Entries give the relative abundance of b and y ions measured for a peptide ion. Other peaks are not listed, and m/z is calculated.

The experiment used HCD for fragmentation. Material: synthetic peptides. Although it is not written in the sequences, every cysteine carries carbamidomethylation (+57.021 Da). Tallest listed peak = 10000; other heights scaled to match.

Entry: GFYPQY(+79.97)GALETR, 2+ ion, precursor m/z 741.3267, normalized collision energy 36
175.119 / 1200 "y1"
205.097 / 800 "b2"
276.167 / 3799 "y2"
368.160 / 100 "b3"
405.209 / 1200 "y3"
509.224 / 500 "y8²⁺"
518.293 / 900 "y4"
557.750 / 10000 "y9²⁺"
589.330 / 500 "y5"
639.282 / 300 "y10²⁺"
646.352 / 2500 "y6"
889.382 / 3799 "y7"
1017.440 / 400 "y8"
1114.493 / 4800 "y9"
1277.556 / 200 "y10"

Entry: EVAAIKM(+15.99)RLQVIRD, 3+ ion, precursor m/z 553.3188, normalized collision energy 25
229.118 / 2106 "b2"
300.155 / 1053 "b3"
371.193 / 1053 "b4"
523.792 / 1053 "y8²⁺"
587.840 / 4211 "y9²⁺"
644.382 / 3157 "y10²⁺"
679.900 / 3157 "y11²⁺"
715.419 / 10000 "y12²⁺"

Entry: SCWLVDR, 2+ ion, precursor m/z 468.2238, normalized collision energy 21
175.119 / 300 "y1"
248.070 / 6299 "b2"
290.146 / 700 "y2"
344.692 / 400 "y5²⁺"
389.214 / 2100 "y3"
424.708 / 1100 "y6²⁺"
434.149 / 1300 "b3"
502.298 / 3201 "y4"
547.233 / 500 "b4"
646.302 / 100 "b5"
688.378 / 10000 "y5"

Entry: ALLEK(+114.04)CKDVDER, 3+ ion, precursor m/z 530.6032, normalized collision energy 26
175.119 / 100 "y1"
185.128 / 1500 "b2"
298.213 / 300 "b3"
304.162 / 1200 "y2"
419.188 / 200 "y3"
461.208 / 200 "y7²⁺"
518.257 / 200 "y4"
582.277 / 1100 "y8²⁺"
633.284 / 400 "y5"
643.824 / 300 "b10²⁺"
646.799 / 3000 "y9²⁺"
703.341 / 10000 "y10²⁺"
759.883 / 500 "y11²⁺"

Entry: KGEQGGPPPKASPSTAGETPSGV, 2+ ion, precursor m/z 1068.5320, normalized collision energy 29
262.140 / 600 "y3"
315.166 / 400 "b3"
359.193 / 10000 "y4"
443.225 / 400 "b4"
460.240 / 3000 "y5"
500.246 / 400 "b5"
557.268 / 1600 "b6"
646.304 / 600 "y7"
654.321 / 1000 "b7"
710.365 / 100 "b15²⁺"
717.341 / 600 "y8"
745.884 / 500 "b16²⁺"
751.373 / 600 "b8"
774.394 / 400 "b17²⁺"
818.389 / 200 "y9"
838.916 / 2700 "b18²⁺"
848.426 / 200 "b9"
889.439 / 8301 "b19²⁺"
937.966 / 800 "b20²⁺"
976.521 / 1000 "b10"
981.482 / 1300 "b21²⁺"
1002.474 / 1200 "y11"
1004.485 / 300 "y22²⁺"
1009.993 / 900 "b22²⁺"
1047.558 / 1000 "b11"
1089.506 / 600 "y12"
1134.590 / 1500 "b12"
1318.675 / 300 "b14"
1385.691 / 200 "y15"
1419.723 / 200 "b15"
1490.760 / 200 "b16"
1579.796 / 100 "y17"

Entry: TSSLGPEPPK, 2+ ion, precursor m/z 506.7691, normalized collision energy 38
147.113 / 400 "y1"
189.087 / 1100 "b2"
244.166 / 1899 "y2"
276.119 / 300 "b3"
284.160 / 400 "y5²⁺"
341.218 / 10000 "y3"
369.213 / 100 "y7²⁺"
470.261 / 200 "y4"
567.314 / 700 "y5"
624.335 / 3201 "y6"
737.419 / 800 "y7"
824.451 / 1700 "y8"
911.483 / 400 "y9"

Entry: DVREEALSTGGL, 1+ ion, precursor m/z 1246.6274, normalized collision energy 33
215.103 / 300 "b2"
246.145 / 200 "y3"
347.193 / 200 "y4"
371.204 / 1000 "b3"
434.225 / 300 "y5"
500.246 / 500 "b4"
547.309 / 200 "y6"
629.289 / 1801 "b5"
700.326 / 500 "b6"
813.410 / 500 "b7"
900.442 / 300 "b8"
1001.490 / 200 "b9"
1032.532 / 400 "y10"
1058.511 / 300 "b10"
1115.533 / 500 "b11"
1131.600 / 10000 "y11"